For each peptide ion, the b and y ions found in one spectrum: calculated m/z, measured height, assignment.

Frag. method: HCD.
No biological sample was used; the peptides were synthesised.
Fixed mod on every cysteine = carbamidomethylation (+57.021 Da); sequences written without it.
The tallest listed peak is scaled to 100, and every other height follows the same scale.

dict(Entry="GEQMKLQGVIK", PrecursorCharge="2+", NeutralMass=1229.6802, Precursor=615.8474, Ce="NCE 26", mzs=[522.815, 315.130, 657.429, 971.498, 260.197, 785.524, 916.565, 147.113, 1084.582, 416.287, 544.345, 187.071, 687.349, 815.408, 446.170, 1044.623, 486.253, 587.337, 872.429, 574.265, 436.718, 359.265, 458.786], intensities=[100, 98, 97, 83, 82, 81, 77, 73, 60, 43, 38, 33, 32, 29, 24, 23, 19, 18, 15, 10, 7, 4, 4], label=["y9²⁺", "b3", "y6", "b9", "y2", "y7", "y8", "y1", "b10", "y4", "y5", "b2", "b6", "b7", "b4", "y9", "b9²⁺", "y10²⁺", "b8", "b5", "b8²⁺", "y3", "y8²⁺"])

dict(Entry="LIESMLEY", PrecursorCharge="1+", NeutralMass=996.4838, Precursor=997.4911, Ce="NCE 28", mzs=[574.291, 227.175, 356.218, 443.250, 687.375, 816.417, 424.208, 311.124, 555.248, 182.081], intensities=[100, 42, 39, 39, 35, 24, 11, 9, 6, 3], label=["b5", "b2", "b3", "b4", "b6", "b7", "y3", "y2", "y4", "y1"])

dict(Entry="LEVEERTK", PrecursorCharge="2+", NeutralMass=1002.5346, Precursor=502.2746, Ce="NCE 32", mzs=[761.415, 243.134, 662.347, 890.458, 533.304, 381.211, 445.733, 404.262, 342.202, 756.389, 147.113, 248.160, 857.436], intensities=[100, 49, 45, 33, 23, 20, 12, 5, 3, 3, 2, 2, 2], label=["y6", "b2", "y5", "y7", "y4", "y6²⁺", "y7²⁺", "y3", "b3", "b6", "y1", "y2", "b7"])

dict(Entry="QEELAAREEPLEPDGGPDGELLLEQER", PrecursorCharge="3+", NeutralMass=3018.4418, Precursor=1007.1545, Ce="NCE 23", mzs=[812.894, 1395.675, 1624.781, 1056.496, 698.341, 561.263, 674.347, 982.484, 649.833, 787.431, 1298.659, 900.515, 1086.579, 1412.702, 432.220, 877.416, 804.381, 1266.632, 678.344, 258.108, 577.278, 633.820, 706.854, 861.402, 1225.096, 1260.614, 1381.678, 175.119, 304.162, 387.151, 967.442, 1029.557, 1060.474, 1173.558, 1355.680, 1721.798, 500.235, 528.751, 798.410, 927.453, 1117.016, 1189.577, 1201.606, 1230.100, 1317.156, 1527.729, 1607.755, 571.272, 642.309, 746.868, 832.892, 1294.622], intensities=[100, 39, 20, 19, 18, 16, 16, 16, 15, 13, 12, 11, 11, 8, 7, 7, 6, 6, 5, 4, 4, 4, 4, 4, 4, 4, 4, 3, 3, 3, 3, 3, 3, 3, 3, 3, 2, 2, 2, 2, 2, 2, 2, 2, 2, 2, 2, 1, 1, 1, 1, 1], label=["y15²⁺", "b12", "y15", "b9", "b12²⁺", "y4", "y5", "y18²⁺", "y11²⁺", "y6", "y11", "y7", "y9", "y13", "y3", "y16²⁺", "b14²⁺", "b11", "y12²⁺", "b2", "b10²⁺", "b11²⁺", "y13²⁺", "b16²⁺", "y22²⁺", "y23²⁺", "y25²⁺", "y1", "y2", "b3", "b18²⁺", "y8", "b20²⁺", "b22²⁺", "y12", "b16", "b4", "b9²⁺", "b7", "b8", "b21²⁺", "y21²⁺", "y10", "b23²⁺", "y24²⁺", "y14", "b14", "b5", "b6", "b13²⁺", "b15²⁺", "b24²⁺"])

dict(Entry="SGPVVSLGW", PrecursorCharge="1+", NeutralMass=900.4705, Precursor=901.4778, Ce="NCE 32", mzs=[341.182, 440.250, 262.119, 242.114, 527.282, 205.097, 640.366, 561.303, 697.388, 375.203, 462.235, 757.424], intensities=[100, 53, 39, 32, 19, 12, 10, 9, 9, 8, 8, 6], label=["b4", "b5", "y2", "b3", "b6", "y1", "b7", "y5", "b8", "y3", "y4", "y7"])

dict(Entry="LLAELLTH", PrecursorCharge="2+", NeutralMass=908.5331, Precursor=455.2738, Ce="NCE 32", mzs=[257.124, 156.077, 683.372, 227.175, 370.208, 483.293, 796.456, 612.335, 427.255, 298.213], intensities=[100, 90, 86, 52, 34, 24, 20, 19, 18, 5], label=["y2", "y1", "y6", "b2", "y3", "y4", "y7", "y5", "b4", "b3"])

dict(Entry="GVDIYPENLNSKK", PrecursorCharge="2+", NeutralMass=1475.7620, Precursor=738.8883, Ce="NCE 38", mzs=[272.124, 929.505, 157.097, 1092.568, 476.283, 465.256, 703.410, 385.208, 832.452, 362.240, 147.113, 275.208, 546.788, 1320.679, 1205.652], intensities=[100, 56, 33, 16, 14, 11, 11, 8, 7, 6, 4, 3, 2, 2, 1], label=["b3", "y8", "b2", "y9", "y4", "y8²⁺", "y6", "b4", "y7", "y3", "y1", "y2", "y9²⁺", "y11", "y10"])

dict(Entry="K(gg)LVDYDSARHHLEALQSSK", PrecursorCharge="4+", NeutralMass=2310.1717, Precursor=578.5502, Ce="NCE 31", mzs=[652.657, 733.388, 690.352, 762.399, 581.292, 488.595, 560.281, 928.948, 718.855, 619.634, 633.357, 875.483, 650.326, 732.389, 789.903, 871.434, 147.113, 506.775, 978.482, 321.177, 356.229, 848.415, 438.245, 517.267, 562.320, 583.960, 479.573, 449.235, 455.298, 621.655, 688.873], intensities=[100, 49, 47, 45, 31, 28, 25, 24, 23, 21, 20, 19, 18, 18, 16, 15, 13, 13, 11, 10, 10, 8, 7, 7, 7, 7, 6, 5, 5, 5, 5], label=["y17³⁺", "b5", "y18³⁺", "y7", "y15³⁺", "y13³⁺", "b13³⁺", "y16²⁺", "b11²⁺", "y16³⁺", "y6", "y8", "b10²⁺", "y13²⁺", "y14²⁺", "y15²⁺", "y1", "y9²⁺", "y17²⁺", "y3", "b2", "b6", "y8²⁺", "b12³⁺", "y5", "b14³⁺", "b11³⁺", "y4", "b3", "b15³⁺", "y12²⁺"])

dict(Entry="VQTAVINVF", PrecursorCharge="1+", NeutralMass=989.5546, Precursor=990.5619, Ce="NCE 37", mzs=[228.134, 400.219, 329.182, 499.287, 265.155, 166.086, 612.372], intensities=[100, 49, 39, 15, 4, 2, 1], label=["b2", "b4", "b3", "b5", "y2", "y1", "b6"])